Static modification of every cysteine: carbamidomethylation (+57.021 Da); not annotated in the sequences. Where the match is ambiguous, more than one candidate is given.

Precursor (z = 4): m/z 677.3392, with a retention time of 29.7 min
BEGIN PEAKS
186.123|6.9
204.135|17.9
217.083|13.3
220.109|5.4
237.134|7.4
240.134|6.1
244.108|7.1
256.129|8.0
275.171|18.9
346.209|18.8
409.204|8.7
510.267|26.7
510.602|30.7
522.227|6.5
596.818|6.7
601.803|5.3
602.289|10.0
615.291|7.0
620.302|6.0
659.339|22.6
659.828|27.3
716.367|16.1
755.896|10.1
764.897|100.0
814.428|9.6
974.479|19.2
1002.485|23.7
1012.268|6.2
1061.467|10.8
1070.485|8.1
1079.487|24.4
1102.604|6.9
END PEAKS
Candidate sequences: {"ENKFTGWTDVPLSEKGEEEAIAAGK": 0.90}
Modified residues: none
Theoretical neutral mass: 2705.3184 Da
Bonds covered: 9 of 24
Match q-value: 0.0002
Fragment assignments:
m/z 186.123: y2-H2O
m/z 204.135: y2
m/z 217.083: TD internal
m/z 244.108: GW internal
m/z 275.171: y3
m/z 346.209: y4
m/z 510.267: y15+++
m/z 510.602: y15+++ iso1
m/z 602.289: b5-H2O
m/z 620.302: b5
m/z 659.828: y13++
m/z 716.367: y14++
m/z 755.896: y15-H2O++
m/z 764.897: y15++
m/z 814.428: y16++
m/z 974.479: y10
m/z 1061.467: b9-H2O
m/z 1079.487: b9

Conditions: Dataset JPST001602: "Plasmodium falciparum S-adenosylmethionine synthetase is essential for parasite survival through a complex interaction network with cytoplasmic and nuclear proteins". Sample details: organism: Plasmodium falciparum; strain: NF54; extract: streptavidin pull-down of biotinylated proteins; method: nanoLC-MS/MS Orbitrap Exploris 480 DDA positive mode. Digestion of the proteins employed trypsin. The fragments were produced by HCD.